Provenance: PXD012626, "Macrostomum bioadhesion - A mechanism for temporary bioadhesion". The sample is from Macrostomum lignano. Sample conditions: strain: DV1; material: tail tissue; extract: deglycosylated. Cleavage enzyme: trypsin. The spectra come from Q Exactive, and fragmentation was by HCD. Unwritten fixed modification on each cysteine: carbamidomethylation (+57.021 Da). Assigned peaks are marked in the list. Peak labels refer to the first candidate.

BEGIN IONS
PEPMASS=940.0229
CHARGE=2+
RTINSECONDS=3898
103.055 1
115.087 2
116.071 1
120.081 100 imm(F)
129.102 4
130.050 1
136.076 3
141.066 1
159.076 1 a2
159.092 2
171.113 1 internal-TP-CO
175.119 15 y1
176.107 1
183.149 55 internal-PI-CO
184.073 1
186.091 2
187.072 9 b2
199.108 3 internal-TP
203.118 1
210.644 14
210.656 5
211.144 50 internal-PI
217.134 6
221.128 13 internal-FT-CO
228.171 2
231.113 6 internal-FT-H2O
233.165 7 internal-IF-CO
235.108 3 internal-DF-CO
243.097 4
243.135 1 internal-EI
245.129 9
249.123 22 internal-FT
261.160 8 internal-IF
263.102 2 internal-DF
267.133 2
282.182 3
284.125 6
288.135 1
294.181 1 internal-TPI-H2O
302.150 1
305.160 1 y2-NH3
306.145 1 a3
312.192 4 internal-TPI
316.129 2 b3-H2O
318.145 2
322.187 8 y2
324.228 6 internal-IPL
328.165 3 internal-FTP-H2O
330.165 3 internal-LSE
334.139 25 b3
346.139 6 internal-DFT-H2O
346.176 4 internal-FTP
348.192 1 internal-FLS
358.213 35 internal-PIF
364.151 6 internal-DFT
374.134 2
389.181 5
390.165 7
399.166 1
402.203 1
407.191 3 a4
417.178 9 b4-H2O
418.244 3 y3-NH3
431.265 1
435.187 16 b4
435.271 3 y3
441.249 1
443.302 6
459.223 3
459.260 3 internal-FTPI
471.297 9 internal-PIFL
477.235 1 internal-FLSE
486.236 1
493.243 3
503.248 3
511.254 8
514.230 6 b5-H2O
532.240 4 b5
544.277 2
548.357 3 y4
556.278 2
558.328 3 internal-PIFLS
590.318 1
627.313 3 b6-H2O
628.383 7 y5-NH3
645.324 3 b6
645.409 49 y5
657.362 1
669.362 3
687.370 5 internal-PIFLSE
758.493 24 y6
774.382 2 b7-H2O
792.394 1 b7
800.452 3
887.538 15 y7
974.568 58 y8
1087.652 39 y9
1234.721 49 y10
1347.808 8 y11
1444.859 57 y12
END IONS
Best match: ADFTPIFLSEIPLLFR
ID confidence: secure
Mods: none
Chemical formula: C92H139N19O23
Calculated monoisotopic mass: 1878.0291 Da
Mass error: +1.1 ppm
Measured neutral mass: 1878.031 Da
Residues whose order the peaks leave open: A1-D2